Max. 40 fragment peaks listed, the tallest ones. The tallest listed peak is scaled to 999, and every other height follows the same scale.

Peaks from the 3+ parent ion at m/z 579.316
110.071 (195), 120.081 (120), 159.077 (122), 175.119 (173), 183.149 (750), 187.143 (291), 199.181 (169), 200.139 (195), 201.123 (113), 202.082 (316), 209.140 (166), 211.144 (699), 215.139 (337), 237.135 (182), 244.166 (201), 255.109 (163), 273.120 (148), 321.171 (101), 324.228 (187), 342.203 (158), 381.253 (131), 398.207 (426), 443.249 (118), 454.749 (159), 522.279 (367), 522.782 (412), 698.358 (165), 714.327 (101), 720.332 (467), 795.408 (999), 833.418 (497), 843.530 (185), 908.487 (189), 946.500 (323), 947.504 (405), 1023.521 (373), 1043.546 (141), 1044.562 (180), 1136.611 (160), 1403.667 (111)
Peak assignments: 175.119 [y1 +R], 321.171 [y5²⁺], 698.358 [y6 +G], 795.408 [y7 +P], 398.207 [y7²⁺], 908.487 [y8 +L], 454.749 [y8²⁺], 1023.521 [y9 +D], 1136.611 [y10 +I], 159.077 [b2 +GT], 273.120 [b3 +N], 255.109 [b3-H2O], 342.203 [int(LID)], 443.249 [int(TLID)], 110.071 [immonium H]
Call: GTNLTLIDLPGHESLR
Confidence in the match: 0.99
Formula: C75H126N22O25
Calculated monoisotopic mass: 1734.9264 Da
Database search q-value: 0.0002
Observed mass: 1734.926 Da
Order taken from the database: G1-T2, L4-L6, H12-L15

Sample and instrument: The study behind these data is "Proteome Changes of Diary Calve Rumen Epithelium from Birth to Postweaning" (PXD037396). Sample from Bos taurus. Conditions of this sample: strain: Holstein; material: rumen epithelium. Peptides were produced with trypsin as the protease. The fragmentation method was HCD, and the measurements were made on Q Exactive HF.